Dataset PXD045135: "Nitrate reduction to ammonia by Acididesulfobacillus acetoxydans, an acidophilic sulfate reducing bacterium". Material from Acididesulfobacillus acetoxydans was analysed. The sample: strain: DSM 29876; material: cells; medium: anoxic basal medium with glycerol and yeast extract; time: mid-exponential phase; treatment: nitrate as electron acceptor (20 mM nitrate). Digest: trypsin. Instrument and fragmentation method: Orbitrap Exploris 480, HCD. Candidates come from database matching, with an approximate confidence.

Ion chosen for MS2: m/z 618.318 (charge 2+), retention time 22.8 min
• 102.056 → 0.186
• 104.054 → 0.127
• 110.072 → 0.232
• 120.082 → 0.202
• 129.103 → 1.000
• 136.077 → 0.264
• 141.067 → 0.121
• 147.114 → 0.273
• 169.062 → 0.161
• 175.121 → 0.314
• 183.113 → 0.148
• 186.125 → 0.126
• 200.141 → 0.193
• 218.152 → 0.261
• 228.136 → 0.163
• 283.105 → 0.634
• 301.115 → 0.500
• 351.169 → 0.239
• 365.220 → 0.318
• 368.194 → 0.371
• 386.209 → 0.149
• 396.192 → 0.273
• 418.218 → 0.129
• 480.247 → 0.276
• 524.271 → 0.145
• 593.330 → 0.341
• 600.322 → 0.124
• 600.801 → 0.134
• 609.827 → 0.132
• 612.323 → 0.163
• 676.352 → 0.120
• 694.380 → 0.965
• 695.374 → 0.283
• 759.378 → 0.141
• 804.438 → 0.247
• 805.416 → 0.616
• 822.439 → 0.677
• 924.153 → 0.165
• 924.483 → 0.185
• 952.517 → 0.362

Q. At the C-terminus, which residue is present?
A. Lysine, written K.

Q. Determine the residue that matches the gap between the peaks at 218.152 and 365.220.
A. For a gap of 147.068, the match is phenylalanine (F), with residue mass 147.068.

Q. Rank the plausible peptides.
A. EGNIQTLDFAK
Confidence in the match: high, 99%
Next best: n/a

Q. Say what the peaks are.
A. 102.056 = a1, 120.082 = F immonium, 129.103 = y1-H2O, 147.114 = y1, 169.062 = b2-H2O, 200.141 = y2-H2O, 218.152 = y2, 228.136 = internal-NI, 283.105 = b3-H2O, 301.115 = b3, 365.220 = y3, 396.192 = b4-H2O, 480.247 = y4, 593.330 = y5, 694.380 = y6, 805.416 = y7-NH3, 822.439 = y7

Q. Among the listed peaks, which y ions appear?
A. y1, y2, y3, y4, y5, y6 and y7.